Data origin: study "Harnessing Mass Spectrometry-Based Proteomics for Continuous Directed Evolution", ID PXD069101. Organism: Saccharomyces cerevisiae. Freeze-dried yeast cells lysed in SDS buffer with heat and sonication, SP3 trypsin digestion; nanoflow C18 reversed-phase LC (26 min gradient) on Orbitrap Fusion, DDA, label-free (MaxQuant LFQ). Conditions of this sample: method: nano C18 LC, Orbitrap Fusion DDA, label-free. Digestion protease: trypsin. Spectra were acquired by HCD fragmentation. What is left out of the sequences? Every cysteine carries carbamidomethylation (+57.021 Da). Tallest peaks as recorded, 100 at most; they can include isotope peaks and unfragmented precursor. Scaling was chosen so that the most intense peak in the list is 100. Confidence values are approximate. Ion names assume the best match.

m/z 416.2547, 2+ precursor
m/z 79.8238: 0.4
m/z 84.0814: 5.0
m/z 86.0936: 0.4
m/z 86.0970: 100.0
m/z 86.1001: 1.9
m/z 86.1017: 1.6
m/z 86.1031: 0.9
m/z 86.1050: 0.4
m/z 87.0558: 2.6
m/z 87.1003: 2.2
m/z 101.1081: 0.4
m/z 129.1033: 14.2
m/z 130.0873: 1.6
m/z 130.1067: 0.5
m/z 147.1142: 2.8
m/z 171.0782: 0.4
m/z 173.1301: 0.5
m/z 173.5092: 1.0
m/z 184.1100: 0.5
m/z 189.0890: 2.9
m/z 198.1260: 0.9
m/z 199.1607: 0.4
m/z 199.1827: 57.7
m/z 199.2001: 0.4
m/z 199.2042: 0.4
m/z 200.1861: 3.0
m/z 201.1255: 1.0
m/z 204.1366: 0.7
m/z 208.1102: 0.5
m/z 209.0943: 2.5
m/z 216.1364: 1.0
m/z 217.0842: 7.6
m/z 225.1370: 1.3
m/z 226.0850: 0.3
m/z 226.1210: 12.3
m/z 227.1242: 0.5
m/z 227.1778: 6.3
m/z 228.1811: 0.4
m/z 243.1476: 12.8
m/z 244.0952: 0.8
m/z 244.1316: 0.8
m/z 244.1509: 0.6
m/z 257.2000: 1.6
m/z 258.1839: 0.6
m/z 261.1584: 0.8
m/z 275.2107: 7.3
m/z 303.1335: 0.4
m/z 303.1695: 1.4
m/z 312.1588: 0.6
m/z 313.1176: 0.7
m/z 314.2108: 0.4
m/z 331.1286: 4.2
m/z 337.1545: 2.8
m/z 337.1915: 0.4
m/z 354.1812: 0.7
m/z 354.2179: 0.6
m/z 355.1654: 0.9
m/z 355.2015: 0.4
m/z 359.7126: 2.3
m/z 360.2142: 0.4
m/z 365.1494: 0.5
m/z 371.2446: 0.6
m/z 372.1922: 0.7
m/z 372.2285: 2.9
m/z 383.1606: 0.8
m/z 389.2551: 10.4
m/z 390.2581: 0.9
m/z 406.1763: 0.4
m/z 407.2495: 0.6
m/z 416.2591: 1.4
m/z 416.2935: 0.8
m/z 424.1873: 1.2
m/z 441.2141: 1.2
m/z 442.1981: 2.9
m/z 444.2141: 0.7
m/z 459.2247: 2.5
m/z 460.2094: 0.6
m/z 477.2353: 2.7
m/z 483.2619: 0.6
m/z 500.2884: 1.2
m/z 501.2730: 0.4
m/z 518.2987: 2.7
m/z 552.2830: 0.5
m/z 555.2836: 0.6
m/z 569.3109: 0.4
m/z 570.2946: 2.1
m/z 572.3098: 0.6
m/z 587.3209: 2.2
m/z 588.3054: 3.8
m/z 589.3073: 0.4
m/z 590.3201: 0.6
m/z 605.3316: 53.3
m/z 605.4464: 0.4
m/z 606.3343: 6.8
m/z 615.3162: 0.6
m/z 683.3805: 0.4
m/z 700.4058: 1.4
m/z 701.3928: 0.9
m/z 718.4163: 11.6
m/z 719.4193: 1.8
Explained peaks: 147.1142 [y1] | 275.2107 [y2] | 389.2551 [y3] | 518.2987 [y4] | 605.3316 [y5] | 303.1695 [y5²⁺] | 718.4163 [y6] | 359.7126 [y6²⁺] | 227.1778 [b2] | 314.2108 [b3] | 129.1033 [y1-H2O] | 130.0873 [y1-NH3] | 257.2000 [y2-H2O] | 258.1839 [y2-NH3] | 371.2446 [y3-H2O] | 372.2285 [y3-NH3] | 500.2884 [y4-H2O] | 501.2730 [y4-NH3] | 587.3209 [y5-H2O] | 588.3054 [y5-NH3] | 700.4058 [y6-H2O] | 701.3928 [y6-NH3] | 199.1827 [a2] | 407.2495 [parent-H2O²⁺] | 173.1301 [internal-IS-CO] | 189.0890 [internal-SE-CO] | 201.1255 [internal-IS] | 217.0842 [internal-SE] | 226.0850 [internal-EN-H2O] | 243.1476 [internal-NK] | 244.0952 [internal-EN] | 313.1176 [internal-SEN-H2O] | 331.1286 [internal-SEN] | 354.1812 [internal-ENK-H2O] | 372.1922 [internal-ENK] | 444.2141 [internal-ISEN] | 459.2247 [internal-SENK] | 84.0814 [Imm-K-NH3] | 86.0970 [Imm-L/I] | 87.0558 [Imm-N] | 101.1081 [Imm-K] | 130.1067 [y1-H2O isotope] | 200.1861 [a2 isotope] | 228.1811 [b2 isotope] | 244.1509 [internal-NK isotope] | 360.2142 [y6²⁺ isotope] | 390.2581 [y3 isotope] | 589.3073 [y5-NH3 isotope] | 606.3343 [y5 isotope] | 719.4193 [y6 isotope]
Peptide candidates:
1. LISENKK, firm
Modifications: none
Calculated monoisotopic mass: 830.4862 Da
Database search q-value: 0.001
Residues the ladder does not order: none